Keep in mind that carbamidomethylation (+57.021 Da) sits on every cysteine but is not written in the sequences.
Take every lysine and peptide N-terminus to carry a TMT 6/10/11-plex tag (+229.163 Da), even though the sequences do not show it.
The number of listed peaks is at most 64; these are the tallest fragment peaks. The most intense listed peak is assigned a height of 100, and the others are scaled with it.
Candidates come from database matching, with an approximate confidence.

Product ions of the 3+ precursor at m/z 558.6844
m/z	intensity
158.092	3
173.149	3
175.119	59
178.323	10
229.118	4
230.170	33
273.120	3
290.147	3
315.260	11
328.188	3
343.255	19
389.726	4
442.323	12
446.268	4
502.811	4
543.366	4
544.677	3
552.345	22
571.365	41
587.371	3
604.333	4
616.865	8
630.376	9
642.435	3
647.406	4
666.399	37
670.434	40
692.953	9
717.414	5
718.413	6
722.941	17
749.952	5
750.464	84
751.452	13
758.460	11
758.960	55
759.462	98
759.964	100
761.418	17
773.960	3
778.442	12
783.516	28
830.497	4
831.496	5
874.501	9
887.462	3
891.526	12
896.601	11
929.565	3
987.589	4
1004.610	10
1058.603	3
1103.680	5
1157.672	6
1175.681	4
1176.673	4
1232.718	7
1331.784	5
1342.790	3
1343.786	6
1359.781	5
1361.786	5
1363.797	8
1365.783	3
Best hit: IVEVLLMKDR
Est. probability: 99%
Explained intensity: 58%
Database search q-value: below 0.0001
Precursor neutral mass: 1673.031 Da
Marked peaks:
  158.092 y1-NH3
  175.119 y1
  229.118 internal-VE
  230.170 cleaved tag
  273.120 y2-NH3
  290.147 y2
  315.260 a1
  328.188 internal-VEV
  343.255 b1
  389.726 y4²⁺
  442.323 b2
  446.268 y5²⁺
  502.811 y6²⁺
  543.366 a3
  552.345 y7²⁺
  571.365 b3
  604.333 internal-MKD
  616.865 y8²⁺
  630.376 y3-NH3
  642.435 a4
  647.406 y3
  666.399 y9²⁺
  670.434 b4
  692.953 b8²⁺
  717.414 internal-LMKD
  750.464 b9²⁺
  761.418 y4-NH3
  778.442 y4
  783.516 b5
  874.501 y5-NH3
  891.526 y5
  896.601 b6
  987.589 y6-NH3
  1004.610 y6
  1103.680 y7
  1232.718 y8
  1331.784 y9

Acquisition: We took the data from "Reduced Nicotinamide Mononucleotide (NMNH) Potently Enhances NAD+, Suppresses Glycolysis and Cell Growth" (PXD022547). Taxon: Homo sapiens. Recorded for this sample: material: cultured cells. Digestion was done with trypsin. Run on Orbitrap Fusion Lumos, fragmented with HCD.